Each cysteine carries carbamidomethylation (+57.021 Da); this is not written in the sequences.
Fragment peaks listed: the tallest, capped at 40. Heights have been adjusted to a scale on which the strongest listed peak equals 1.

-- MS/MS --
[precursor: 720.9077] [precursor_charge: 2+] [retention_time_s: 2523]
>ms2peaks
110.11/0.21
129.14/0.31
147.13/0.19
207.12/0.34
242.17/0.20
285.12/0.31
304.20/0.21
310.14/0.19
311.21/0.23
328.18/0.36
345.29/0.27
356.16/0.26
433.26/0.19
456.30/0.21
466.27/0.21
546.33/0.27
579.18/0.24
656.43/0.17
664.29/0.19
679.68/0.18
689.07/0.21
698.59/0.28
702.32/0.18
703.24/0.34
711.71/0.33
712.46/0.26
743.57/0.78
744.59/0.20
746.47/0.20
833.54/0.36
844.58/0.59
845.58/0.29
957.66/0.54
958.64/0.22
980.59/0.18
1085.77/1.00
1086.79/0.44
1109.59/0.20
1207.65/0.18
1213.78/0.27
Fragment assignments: 129.14 is y1-H2O+ | 147.13 is y1+ | 285.12 is b4+ | 356.16 is b5+ | 456.30 is a7+ | 466.27 is b7-H2O+ | 579.18 is y11++ | 664.29 is y13++ | 698.59 is b9+ | 711.71 is parent-H2O++ | 743.57 is y6+ | 744.59 is y6+ iso1 | 844.58 is y7+ | 845.58 is y7+ iso1 | 957.66 is y8+ | 958.64 is y8+ iso1 | 1085.77 is y10+ | 1086.79 is y10+ iso1 | 1213.78 is y12+
Candidate: GGLGAGALTPEELKK (99%)
Chemical formula: C63H109N17O21 | Calculated monoisotopic mass: 1439.7984 Da | Error: +1.7 ppm | Intensity explained: 58% | Bonds covered: 8 of 14 | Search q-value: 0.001 | Protein: Chitinase-like protein CLP1 (CLP1, A0A125YKR8) | Taxon: Toxoplasma gondii

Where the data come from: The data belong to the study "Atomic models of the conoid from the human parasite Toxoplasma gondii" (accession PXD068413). Sample source (organism): Toxoplasma gondii. The proteins had been digested by trypsin. Acquired on Orbitrap Eclipse. Low-resolution MS/MS; allow 0.5 m/z on fragment masses.